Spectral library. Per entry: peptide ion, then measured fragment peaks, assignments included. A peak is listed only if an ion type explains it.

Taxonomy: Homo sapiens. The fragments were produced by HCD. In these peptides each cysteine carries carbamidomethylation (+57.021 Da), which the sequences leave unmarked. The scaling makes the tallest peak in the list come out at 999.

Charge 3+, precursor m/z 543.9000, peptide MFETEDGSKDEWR
120.08	289	immonium F
159.09	89	immonium W
175.12	182	y1
203.10	107	int(ET-CO)
213.09	95	int(ET-H2O)
231.10	100	int(ET)
249.12	207	int(FE-CO)
251.12	999	a2
277.12	187	int(FE)
279.12	164	b2
346.13	59	int(TED)
361.20	543	y2
439.21	254	y7++
490.24	280	y3
496.72	174	y8++
552.24	94	y9-H2O++
561.25	115	y9++
602.77	98	y10-H2O++
605.27	320	y4
611.77	518	y10++
667.28	449	y11-H2O++
676.29	511	y11++
733.37	132	y5
740.82	66	y12-H2O++
741.32	80	y12-H2O++ iso1
749.82	393	y12++
820.39	110	y6
877.42	390	y7
992.44	338	y8
1121.49	166	y9
1222.53	131	y10
Certainty: 0.99